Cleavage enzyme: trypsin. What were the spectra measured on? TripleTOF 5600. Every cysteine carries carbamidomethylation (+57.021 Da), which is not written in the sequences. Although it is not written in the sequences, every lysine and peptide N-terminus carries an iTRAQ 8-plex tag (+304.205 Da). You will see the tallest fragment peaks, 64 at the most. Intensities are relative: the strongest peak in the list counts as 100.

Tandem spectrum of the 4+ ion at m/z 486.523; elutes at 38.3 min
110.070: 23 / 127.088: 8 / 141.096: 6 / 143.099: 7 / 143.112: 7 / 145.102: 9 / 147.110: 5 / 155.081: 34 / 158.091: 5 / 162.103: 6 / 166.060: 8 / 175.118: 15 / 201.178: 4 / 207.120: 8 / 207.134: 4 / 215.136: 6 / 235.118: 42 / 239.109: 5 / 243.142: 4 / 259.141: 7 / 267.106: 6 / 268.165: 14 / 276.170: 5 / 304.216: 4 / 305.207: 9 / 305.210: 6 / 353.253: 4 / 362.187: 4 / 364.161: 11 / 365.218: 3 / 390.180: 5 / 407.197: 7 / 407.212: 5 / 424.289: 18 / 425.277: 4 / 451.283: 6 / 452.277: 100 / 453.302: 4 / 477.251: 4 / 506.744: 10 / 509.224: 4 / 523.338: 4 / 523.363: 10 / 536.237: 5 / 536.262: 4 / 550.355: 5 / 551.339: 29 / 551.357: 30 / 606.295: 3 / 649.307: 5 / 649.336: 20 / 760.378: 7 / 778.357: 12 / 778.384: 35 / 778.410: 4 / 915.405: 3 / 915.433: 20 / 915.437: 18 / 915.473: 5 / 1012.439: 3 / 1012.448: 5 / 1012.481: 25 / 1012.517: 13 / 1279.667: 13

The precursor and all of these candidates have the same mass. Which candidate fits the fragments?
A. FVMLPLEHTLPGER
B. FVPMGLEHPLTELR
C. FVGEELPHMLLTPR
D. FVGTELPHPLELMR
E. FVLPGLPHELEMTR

E. Matched ions (b and y): 3 for A, 3 for B, 3 for C, 3 for D and 11 for E.

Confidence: almost certain, 99%
Annotation:
175.118 → y1
276.170 → y2
407.212 → y3
649.336 → y5
778.384 → y6
915.437 → y7
1012.481 → y8
506.744 → y8²⁺
1279.667 → y11
452.277 → b1
551.357 → b2
158.091 → y1-NH3
259.141 → y2-NH3
390.180 → y3-NH3
760.378 → y6-H2O
424.289 → a1
523.363 → a2
127.088 → int(PG-CO)
155.081 → int(PG)
235.118 → int(PH)
268.165 → int(LPG)
364.161 → int(PHE)
365.218 → int(PGLP)
110.070 → immonium H